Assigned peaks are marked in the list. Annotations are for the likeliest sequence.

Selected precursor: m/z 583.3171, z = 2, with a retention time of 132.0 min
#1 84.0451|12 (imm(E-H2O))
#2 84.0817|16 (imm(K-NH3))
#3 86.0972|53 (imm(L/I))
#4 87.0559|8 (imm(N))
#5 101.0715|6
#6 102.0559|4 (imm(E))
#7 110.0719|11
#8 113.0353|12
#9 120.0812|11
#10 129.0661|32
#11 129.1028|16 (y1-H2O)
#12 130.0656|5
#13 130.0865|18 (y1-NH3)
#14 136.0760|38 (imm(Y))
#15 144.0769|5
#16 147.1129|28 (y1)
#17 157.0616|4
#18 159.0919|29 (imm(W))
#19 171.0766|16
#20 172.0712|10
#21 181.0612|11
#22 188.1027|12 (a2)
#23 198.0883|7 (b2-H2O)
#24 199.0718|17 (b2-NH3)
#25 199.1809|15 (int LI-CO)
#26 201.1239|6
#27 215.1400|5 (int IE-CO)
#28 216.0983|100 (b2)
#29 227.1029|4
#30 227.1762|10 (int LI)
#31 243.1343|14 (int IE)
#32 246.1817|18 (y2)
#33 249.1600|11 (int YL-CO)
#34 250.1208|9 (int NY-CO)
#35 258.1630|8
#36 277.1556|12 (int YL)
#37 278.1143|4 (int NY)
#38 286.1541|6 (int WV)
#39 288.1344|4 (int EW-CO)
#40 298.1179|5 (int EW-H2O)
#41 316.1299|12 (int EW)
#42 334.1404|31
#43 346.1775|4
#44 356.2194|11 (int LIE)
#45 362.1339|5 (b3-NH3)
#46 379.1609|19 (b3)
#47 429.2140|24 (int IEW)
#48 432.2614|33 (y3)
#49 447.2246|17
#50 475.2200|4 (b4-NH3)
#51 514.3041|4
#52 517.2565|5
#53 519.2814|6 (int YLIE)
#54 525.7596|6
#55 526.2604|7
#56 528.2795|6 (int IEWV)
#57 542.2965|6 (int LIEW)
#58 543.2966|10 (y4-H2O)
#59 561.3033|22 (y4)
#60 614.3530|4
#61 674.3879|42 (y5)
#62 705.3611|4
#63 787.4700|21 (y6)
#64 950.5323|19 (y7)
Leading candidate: TNYLIEWVK
Confidence: 0.99
Close rivals: none close
Elemental formula: C56H84N12O15
Monoisotopic mass: 1164.6179 Da
Precursor error: +1.5 ppm
Intensity explained: 76%
Peptide ends: one end was not made by the enzyme

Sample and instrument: Digestion protease: trypsin. Run on Q Exactive HF, fragmented with HCD.